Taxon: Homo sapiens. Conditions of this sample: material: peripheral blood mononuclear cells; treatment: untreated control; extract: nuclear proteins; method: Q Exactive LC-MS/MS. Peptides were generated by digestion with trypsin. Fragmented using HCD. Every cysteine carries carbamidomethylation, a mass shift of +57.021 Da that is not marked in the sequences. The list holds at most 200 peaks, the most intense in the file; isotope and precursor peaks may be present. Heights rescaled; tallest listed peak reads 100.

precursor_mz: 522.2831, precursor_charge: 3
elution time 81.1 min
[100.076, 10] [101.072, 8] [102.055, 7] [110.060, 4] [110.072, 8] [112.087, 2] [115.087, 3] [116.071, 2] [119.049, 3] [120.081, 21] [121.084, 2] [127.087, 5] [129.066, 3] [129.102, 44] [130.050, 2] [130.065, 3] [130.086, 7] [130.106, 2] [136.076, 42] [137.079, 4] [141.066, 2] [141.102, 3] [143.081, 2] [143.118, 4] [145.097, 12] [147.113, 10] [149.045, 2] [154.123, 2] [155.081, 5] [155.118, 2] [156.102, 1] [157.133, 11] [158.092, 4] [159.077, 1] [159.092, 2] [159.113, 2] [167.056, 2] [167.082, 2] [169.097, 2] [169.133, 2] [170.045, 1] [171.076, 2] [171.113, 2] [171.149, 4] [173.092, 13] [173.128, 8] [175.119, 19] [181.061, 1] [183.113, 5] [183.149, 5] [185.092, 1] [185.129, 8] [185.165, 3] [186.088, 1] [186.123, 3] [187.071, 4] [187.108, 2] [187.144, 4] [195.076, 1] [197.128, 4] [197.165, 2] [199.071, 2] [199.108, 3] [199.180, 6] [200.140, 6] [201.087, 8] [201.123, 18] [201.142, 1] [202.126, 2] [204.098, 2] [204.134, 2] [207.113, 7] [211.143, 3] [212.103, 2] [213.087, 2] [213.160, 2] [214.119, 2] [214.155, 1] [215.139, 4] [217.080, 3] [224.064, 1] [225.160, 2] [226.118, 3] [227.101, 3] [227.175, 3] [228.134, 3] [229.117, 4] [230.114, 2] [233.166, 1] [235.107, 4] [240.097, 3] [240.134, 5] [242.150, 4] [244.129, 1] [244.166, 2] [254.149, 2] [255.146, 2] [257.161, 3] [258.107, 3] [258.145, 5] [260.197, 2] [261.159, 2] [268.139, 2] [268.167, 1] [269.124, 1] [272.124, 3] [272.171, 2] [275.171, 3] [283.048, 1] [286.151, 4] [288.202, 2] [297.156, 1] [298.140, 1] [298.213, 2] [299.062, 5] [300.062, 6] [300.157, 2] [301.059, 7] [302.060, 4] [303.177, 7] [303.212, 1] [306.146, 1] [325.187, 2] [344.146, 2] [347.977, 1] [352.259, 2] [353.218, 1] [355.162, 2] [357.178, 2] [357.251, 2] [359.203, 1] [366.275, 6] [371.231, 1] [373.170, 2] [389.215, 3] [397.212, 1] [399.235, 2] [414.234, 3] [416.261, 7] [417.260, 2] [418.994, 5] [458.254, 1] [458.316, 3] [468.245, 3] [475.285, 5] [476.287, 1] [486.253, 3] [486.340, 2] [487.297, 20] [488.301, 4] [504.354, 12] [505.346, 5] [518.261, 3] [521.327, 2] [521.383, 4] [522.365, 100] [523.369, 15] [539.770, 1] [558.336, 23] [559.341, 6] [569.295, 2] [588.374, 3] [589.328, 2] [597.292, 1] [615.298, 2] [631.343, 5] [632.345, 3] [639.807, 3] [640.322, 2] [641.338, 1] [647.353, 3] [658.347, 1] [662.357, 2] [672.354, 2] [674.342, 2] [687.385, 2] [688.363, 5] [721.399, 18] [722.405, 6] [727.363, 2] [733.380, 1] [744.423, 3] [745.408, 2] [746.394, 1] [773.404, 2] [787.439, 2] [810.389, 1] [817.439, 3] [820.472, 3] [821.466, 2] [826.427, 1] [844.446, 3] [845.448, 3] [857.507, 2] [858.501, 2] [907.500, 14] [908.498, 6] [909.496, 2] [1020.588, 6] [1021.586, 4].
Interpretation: ATN[Deamidated]EKLSVYAALQR - very strong, 99%
Modifications: deamidation on N3 | Elemental formula: C68H113N19O23 | Monoisotopic mass: 1563.8257 Da | Bonds covered: 10 of 13 | Protein match: Plectin (PLEC, Q15149) | Position in protein: 2842-2855
What each peak is:
Imm-Q 101.072
Imm-E 102.055
Imm-R-NH3 112.087
Imm-Y 136.076
Imm-Y isotope 137.079
a(2) 145.097
b(2)-H2O 155.081
y(1)-NH3 158.092
b(2) 173.092
y(1) 175.119
y(2)-NH3 286.151
y(2) 303.177
internal YAA 306.146
internal EKL-H2O 353.218
internal N[Deamidated]EK-H2O 355.162
internal EKL 371.231
internal N[Deamidated]EK 373.170
y(3)-NH3 399.235
y(3) 416.261
y(3) isotope 417.260
internal N[Deamidated]EKL 486.253
y(4) 487.297
y(4) isotope 488.301
b(10) 2+ 539.770
y(5) 558.336
y(5) isotope 559.341
b(6) 658.347
y(12)-NH3 2+ 688.363
y(6) 721.399
y(6) isotope 722.405
b(7)-H2O 727.363
y(7) 820.472
b(8)-H2O 826.427
b(8) 844.446
b(8) isotope 845.448
y(8) 907.500
y(8) isotope 908.498
y(8) 2nd isotope 909.496
y(9) 1020.588
y(9) isotope 1021.586